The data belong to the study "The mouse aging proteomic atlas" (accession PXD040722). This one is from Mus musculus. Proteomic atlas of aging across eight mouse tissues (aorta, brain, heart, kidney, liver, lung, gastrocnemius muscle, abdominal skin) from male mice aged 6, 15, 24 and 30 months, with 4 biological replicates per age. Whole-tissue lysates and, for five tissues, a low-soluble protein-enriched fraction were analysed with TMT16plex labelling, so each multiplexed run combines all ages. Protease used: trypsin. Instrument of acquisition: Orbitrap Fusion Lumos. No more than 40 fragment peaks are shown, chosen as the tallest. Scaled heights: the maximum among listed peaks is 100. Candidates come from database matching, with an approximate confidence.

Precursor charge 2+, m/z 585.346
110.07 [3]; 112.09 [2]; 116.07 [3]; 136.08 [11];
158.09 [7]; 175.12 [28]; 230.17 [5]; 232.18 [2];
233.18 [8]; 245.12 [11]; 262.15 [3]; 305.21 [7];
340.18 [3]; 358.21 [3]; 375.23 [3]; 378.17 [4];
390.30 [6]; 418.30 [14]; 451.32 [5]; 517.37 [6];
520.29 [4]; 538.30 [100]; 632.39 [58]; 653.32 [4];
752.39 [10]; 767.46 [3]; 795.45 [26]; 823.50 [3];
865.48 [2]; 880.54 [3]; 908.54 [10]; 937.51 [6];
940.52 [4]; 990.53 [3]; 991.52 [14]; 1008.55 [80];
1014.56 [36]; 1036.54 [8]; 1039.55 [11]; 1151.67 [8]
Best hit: [TMTpro]-LVDYISR
Estimated confidence: fair
Close rivals: [TMTpro]-LDVYISR [speculative]
Observed mass: 1168.677 Da
Assignments (first sequence): 112.09 is immonium R-NH3, 136.08 is immonium Y, 158.09 is y1-NH3, 175.12 is y1, 245.12 is y2-NH3, 262.15 is y2, 305.21 is tag ion, 358.21 is y3-NH3, 375.23 is y3, 378.17 is VDY internal, 390.30 is a1, 418.30 is b1, 517.37 is b2, 520.29 is y4-H2O, 538.30 is y4, 632.39 is b3, 653.32 is y5, 752.39 is y6, 767.46 is a4, 795.45 is b4, 880.54 is a5, 908.54 is b5